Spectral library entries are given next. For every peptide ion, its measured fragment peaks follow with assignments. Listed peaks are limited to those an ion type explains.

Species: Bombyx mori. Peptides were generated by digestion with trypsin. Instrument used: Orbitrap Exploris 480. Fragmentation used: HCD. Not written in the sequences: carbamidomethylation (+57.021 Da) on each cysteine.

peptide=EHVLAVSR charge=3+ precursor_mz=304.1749
> 102.0555[1] a1
> 110.0714[7] imm(H)
> 112.0869[4] imm(R-NH3)
> 143.1179[7] int AV-CO
> 158.0924[12] y1-NH3
> 159.1133[2] int VS-CO
> 171.1131[2] int AV
> 175.1190[32] y1
> 181.1132[4] y3++
> 187.1078[2] int VS
> 209.1398[2] int HV-CO
> 237.1343[3] int HV
> 239.1138[1] a2
> 244.1406[3] y2-H2O
> 245.1244[17] y2-NH3
> 249.0983[36] b2-H2O
> 262.1510[100] y2
> 267.1087[59] b2
> 343.2087[6] y3-H2O
> 344.1942[2] y3-NH3
> 348.1667[24] b3-H2O
> 361.2194[51] y3
> 366.1773[69] b3
> 414.2475[2] y4-H2O
> 432.2564[21] y4
> 461.2504[9] b4-H2O
> 479.2615[16] b4
> 522.3052[3] a5
> 550.2980[8] b5
Posterior probability: 99%

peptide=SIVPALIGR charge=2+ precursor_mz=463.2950
> 141.1025[8] int PA-CO
> 169.0974[14] int PA
> 169.1340[3] int VP-CO
> 173.1287[72] a2
> 175.1191[10] y1
> 197.1282[3] int VP
> 199.1809[4] int LI-CO
> 201.1237[63] b2
> 227.1762[2] int LI
> 232.1406[3] y2
> 282.1816[10] b3-H2O
> 300.1949[3] b3
> 313.7033[32] y6++
> 345.2256[7] y3
> 458.3106[15] y4
> 529.3471[20] y5
> 609.3771[3] y6-NH3
> 626.3994[100] y6
> 725.4703[17] y7
Posterior probability: 99%

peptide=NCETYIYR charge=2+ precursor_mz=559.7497
> 133.0433[16] imm(C(cam))
> 136.0759[33] imm(Y)
> 158.0926[12] y1-NH3
> 175.1193[43] y1
> 247.0852[10] a2
> 258.0550[11] b2-NH3
> 275.0811[31] b2
> 321.1559[15] y2-NH3
> 338.1827[38] y2
> 404.1247[7] b3
> 414.1991[42] y6-NH3++
> 451.2673[43] y3
> 614.3309[49] y4
> 715.3783[100] y5
> 826.4095[22] y6-H2O
> 844.4221[90] y6
> 1004.4522[12] y7
Posterior probability: 99%

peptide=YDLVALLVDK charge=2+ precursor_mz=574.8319
> 129.1025[4] y1-H2O
> 130.0871[2] y1-NH3
> 136.0759[100] imm(Y)
> 147.1128[9] y1
> 157.1345[2] int AL-CO
> 171.1131[2] int VA
> 185.1295[8] int AL
> 185.1648[11] int LV-CO
> 199.1812[2] int LL-CO
> 201.1236[3] int DL-CO
> 213.1606[7] int LV
> 227.1762[5] int LL
> 229.1186[4] int DL
> 244.1290[2] y2-H2O
> 251.1030[30] a2
> 262.1404[24] y2
> 279.0981[52] b2
> 284.1972[16] int LVA
> 298.2131[14] int ALL
> 326.2441[2] int LLV
> 328.1873[8] int DLV
> 361.2096[21] y3
> 364.1895[3] a3
> 392.1823[16] b3
> 397.2819[15] int LVAL
> 399.2268[5] int DLVA
> 441.2710[2] int LLVD
> 474.2940[13] y4
> 587.3772[11] y5
> 658.4140[39] y6
> 757.4834[23] y7
> 870.5667[14] y8
> 985.5886[9] y9
Posterior probability: 99%

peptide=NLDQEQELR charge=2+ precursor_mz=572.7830
> 158.0925[4] y1-NH3
> 175.1192[23] y1
> 200.1395[100] a2
> 211.1081[8] b2-NH3
> 228.1346[21] b2
> 244.0928[4] int DQ
> 258.1087[4] int QE
> 271.1750[2] y2-NH3
> 288.2033[15] y2
> 326.1347[3] b3-NH3
> 343.1613[5] b3
> 392.7014[2] y6-H2O++
> 417.2458[8] y3
> 527.2971[2] y4-H2O
> 528.2821[3] y4-NH3
> 545.3043[13] y4
> 656.3427[3] y5-H2O
> 657.3268[2] y5-NH3
> 674.3477[21] y5
> 784.3922[4] y6-H2O
> 785.3812[14] y6-NH3
> 802.4061[36] y6
> 899.4241[4] y7-H2O
> 900.4091[8] y7-NH3
> 917.4331[91] y7
> 1030.5155[3] y8
Posterior probability: 99%